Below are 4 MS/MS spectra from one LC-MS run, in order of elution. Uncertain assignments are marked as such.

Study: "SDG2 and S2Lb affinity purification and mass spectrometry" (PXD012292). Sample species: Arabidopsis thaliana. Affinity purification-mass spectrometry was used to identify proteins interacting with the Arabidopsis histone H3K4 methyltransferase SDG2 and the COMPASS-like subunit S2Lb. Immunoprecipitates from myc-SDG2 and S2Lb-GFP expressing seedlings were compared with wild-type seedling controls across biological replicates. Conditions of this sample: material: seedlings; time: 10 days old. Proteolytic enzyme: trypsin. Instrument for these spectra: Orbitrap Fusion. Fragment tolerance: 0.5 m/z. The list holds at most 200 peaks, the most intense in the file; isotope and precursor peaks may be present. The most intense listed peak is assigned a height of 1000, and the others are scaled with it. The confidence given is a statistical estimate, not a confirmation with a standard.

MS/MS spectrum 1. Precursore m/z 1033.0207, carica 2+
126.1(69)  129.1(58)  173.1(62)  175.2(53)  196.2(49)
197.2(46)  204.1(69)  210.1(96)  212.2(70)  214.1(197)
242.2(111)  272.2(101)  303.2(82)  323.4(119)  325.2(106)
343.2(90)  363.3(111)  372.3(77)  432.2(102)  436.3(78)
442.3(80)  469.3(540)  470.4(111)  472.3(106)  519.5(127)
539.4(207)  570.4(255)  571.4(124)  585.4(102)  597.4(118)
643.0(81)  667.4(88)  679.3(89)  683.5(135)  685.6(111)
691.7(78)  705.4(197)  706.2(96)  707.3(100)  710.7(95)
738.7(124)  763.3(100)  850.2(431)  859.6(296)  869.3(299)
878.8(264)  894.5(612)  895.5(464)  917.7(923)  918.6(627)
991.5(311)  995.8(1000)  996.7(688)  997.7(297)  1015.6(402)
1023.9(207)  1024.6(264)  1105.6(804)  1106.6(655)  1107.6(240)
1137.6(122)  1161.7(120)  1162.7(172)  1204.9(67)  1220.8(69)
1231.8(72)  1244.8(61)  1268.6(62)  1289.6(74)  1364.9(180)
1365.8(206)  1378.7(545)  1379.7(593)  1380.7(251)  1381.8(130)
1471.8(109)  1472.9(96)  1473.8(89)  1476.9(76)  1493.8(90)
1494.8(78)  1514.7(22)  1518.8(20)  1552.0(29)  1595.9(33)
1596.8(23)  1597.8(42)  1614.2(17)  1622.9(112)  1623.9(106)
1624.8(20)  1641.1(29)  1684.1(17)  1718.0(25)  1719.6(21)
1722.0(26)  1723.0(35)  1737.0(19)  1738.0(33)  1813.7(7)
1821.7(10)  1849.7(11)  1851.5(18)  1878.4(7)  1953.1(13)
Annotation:
372.3,y3
469.3,y4
570.4,y5
683.5,y6
1105.6,y9
1220.8,y10
1364.9,y12
1493.8,y13
1622.9,y14
1722.0,y15
242.2,b3
343.2,b4
442.3,b5
1595.9,b15
129.1,y1-H2O
1289.6,y11-H2O
325.2,b4-H2O
214.1,a3
1023.9,p-H2O++
470.4,y4 iso1
1106.6,y9 iso1
1596.8,b15 iso1
1623.9,y14 iso1
Peptide: LGATVEEGSDYC(cam)VITPPKK at M+1
Est. probability: 99%
Monoisotopic mass: 2063.0245 Da | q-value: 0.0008

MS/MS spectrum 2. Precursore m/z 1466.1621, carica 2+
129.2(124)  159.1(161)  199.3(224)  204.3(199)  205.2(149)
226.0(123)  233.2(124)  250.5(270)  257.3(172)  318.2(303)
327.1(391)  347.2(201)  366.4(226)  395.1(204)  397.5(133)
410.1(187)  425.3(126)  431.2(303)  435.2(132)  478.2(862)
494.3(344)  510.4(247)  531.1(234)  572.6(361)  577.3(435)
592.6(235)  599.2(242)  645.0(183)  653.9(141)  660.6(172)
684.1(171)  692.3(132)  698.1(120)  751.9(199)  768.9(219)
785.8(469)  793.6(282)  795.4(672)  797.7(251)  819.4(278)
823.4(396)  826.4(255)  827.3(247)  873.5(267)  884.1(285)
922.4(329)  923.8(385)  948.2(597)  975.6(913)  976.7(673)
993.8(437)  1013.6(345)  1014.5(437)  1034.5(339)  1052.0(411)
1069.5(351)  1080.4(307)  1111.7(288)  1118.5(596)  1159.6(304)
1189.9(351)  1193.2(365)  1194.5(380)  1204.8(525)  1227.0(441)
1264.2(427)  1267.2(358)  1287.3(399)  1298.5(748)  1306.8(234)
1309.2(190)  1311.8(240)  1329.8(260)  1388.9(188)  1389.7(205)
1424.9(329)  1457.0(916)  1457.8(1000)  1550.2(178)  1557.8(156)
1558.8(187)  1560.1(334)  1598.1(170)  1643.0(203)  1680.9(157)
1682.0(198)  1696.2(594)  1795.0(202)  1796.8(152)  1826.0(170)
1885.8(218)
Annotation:
204.3,y2
795.4,y7
923.8,y8
1111.7,y10
478.2,b4
577.3,b5
1306.8,b23++
129.2,y1-H2O
233.2,b2-H2O
347.2,b3-H2O
1558.8,b14-H2O
1457.0,p-H2O++
Peptide: YSNIVVDDTVEPDENETSKPTDYDGK at M+1
Est. probability: 80%

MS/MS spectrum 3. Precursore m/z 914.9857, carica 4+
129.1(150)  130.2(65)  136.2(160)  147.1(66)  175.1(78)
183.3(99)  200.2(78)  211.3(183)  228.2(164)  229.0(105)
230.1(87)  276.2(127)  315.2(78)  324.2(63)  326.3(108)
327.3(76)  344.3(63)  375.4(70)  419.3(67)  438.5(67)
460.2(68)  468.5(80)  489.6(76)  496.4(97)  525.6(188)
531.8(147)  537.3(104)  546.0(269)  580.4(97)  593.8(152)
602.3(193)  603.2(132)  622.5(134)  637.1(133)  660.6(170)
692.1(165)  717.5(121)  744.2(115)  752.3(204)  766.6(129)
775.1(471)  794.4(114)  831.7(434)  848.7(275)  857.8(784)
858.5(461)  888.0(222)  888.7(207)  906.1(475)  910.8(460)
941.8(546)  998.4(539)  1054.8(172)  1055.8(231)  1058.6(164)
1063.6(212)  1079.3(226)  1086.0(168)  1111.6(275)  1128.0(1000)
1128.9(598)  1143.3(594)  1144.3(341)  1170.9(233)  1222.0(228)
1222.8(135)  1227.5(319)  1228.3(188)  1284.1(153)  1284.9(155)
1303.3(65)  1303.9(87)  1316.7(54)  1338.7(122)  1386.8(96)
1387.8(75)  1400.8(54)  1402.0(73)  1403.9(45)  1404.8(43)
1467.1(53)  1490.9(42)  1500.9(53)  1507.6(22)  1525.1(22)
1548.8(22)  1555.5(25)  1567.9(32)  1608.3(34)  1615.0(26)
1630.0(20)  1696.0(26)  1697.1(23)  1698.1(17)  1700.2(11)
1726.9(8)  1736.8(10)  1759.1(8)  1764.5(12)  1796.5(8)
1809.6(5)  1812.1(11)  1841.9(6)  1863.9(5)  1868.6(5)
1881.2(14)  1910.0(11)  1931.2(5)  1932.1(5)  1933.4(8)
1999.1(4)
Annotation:
147.1,y1
276.2,y2
375.4,y3
1386.8,y12
1696.0,y15
848.7,y15++
906.1,y16++
941.8,y17++
998.4,y18++
1054.8,y19++
1227.5,y22++
1284.1,y23++
622.5,b5
419.3,b7++
496.4,b9++
546.0,b10++
717.5,b13++
1548.8,b14
775.1,b14++
831.7,b15++
888.0,b16++
1086.0,b20++
129.1,y1-H2O or b2++
602.3,y5 or b11++
1128.0,b31+++ or y31-H2O+++
1170.9,b32+++ or y32-H2O+++
1387.8,y12 iso1
1697.1,y15 iso1
Peptide: KQEVHTNGPVLDDDILADPLVIDAIENEKVVEK at M+1
Est. probability: 50%
Other contenders: KQEVHTNGPVLDDDIIADPLVIDAIENEKVVEK at M+1 (prob. 50%)

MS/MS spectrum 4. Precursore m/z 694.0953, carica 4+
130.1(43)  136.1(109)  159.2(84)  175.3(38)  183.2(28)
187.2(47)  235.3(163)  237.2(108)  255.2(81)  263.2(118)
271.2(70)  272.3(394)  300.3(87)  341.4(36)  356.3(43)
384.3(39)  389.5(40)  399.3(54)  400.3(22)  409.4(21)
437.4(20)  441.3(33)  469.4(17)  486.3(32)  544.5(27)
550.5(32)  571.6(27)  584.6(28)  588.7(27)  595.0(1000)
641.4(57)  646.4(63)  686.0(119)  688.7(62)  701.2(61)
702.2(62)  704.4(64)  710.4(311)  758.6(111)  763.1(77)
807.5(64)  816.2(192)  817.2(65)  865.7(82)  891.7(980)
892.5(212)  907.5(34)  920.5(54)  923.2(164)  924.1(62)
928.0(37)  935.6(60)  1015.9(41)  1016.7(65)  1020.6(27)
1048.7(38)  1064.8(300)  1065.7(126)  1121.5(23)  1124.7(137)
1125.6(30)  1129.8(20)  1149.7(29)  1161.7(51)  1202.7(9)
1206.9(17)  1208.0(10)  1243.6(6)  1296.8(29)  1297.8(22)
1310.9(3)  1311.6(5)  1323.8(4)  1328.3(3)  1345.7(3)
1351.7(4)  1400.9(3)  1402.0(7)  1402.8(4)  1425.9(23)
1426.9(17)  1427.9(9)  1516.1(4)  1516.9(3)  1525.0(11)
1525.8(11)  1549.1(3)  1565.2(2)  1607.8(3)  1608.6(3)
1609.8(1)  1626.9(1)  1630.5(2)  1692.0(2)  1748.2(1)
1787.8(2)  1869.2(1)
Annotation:
341.4,y3
704.4,y6
409.4,y7++
701.2,y12++
758.6,y13++
816.2,y14++
544.5,y14+++
865.7,y15++
923.2,y16++
1015.9,y17++
1064.8,y18++
710.4,y18+++
263.2,b2
646.4,b6
130.1,y1-NH3
187.2,y2-NH3
235.3,a2
136.1,Y immonium
159.2,W immonium
Peptide: VYVGNLPWDVDN(deam)GRLEQLFSEHGK
Est. probability: 90%
Other contenders: VYVGNLPWDVDNGRLEQ(deam)LFSEHGK (prob. 10%)
Monoisotopic mass: 2772.3507 Da